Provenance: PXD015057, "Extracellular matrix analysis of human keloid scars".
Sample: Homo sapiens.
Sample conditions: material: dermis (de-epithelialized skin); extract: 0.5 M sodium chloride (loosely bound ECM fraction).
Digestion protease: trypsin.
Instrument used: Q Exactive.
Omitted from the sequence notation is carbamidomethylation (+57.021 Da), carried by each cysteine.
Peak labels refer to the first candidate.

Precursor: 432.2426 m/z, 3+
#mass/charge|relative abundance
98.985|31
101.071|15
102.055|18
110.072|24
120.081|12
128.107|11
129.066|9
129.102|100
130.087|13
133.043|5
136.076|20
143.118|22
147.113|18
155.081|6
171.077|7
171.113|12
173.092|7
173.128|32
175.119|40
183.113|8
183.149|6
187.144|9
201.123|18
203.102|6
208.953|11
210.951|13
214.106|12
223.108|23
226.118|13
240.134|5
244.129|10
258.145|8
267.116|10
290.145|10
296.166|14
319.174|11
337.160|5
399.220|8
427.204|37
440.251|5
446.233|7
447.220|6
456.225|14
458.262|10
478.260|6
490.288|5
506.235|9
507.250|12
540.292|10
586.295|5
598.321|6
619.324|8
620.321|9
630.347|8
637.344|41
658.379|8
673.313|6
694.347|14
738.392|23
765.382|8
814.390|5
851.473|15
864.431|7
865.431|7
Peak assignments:
- 175.119: y1
- 290.145: y2
- 427.204: y3
- 214.106: y3^2
- 540.292: y4
- 637.344: y5
- 319.174: y5^2
- 738.392: y6
- 851.473: y7
- 490.288: y8^2
- 598.321: y10^2
- 399.220: y10^3
- 201.123: b2
- 658.379: b6
- 619.324: y5-H2O
- 620.321: y5-NH3
- 183.113: b2-H2O
- 173.128: a2
- 458.262: TDKL internal
- 110.072: immonium H
Best match: VTDKLTPIHDR [very strong]
Formula: C56H95N17O18
Theoretical neutral mass: 1293.7041 Da
Precursor mass error: +1.4 ppm
Intensity explained: 37%
Bond coverage: 10 of 10
Species: Homo sapiens
Order not fixed by the main ion series: none